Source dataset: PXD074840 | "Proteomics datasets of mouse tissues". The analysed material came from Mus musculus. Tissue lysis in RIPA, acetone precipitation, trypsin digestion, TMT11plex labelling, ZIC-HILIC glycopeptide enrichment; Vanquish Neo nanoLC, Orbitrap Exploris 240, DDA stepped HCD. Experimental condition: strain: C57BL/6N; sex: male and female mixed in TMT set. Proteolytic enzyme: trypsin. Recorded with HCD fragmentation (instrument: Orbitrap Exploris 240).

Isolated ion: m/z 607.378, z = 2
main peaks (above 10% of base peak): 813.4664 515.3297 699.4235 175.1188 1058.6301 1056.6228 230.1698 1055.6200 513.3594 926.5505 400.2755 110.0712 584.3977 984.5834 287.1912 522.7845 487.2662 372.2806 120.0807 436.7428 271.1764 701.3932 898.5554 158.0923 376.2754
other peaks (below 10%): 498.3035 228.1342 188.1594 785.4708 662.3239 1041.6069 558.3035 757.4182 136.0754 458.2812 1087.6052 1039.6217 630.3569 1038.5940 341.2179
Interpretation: (tmt)-GLLADNLIR - 99%
Modifications: a TMT 6/10/11-plex tag on the N-terminus
Formula: C51[13C]4H97N14[15N]O15
Theoretical neutral mass: 1212.7393 Da
Intensity explained: 65%
Bonds covered: 8 of 8
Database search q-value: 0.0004
Source protein: Dipeptidase 1 (Dpep1, P31428)
Location: 340-348
Precursor neutral mass: 1212.741 Da
Order not shown by the fragments: none
Peak annotations: 158.0923 -> y_1-17, 175.1188 -> y_1, 228.1342 -> internal NL, 230.1698 -> whole tag, 271.1764 -> y_2-17, 287.1912 -> b_1, 341.2179 -> internal NLI, 372.2806 -> a_2, 400.2755 -> b_2, 498.3035 -> y_4-17, 513.3594 -> b_3, 515.3297 -> y_4, 584.3977 -> b_4, 630.3569 -> y_5, 699.4235 -> b_5, 701.3932 -> y_6, 785.4708 -> a_6, 813.4664 -> b_6, 898.5554 -> a_7, 926.5505 -> b_7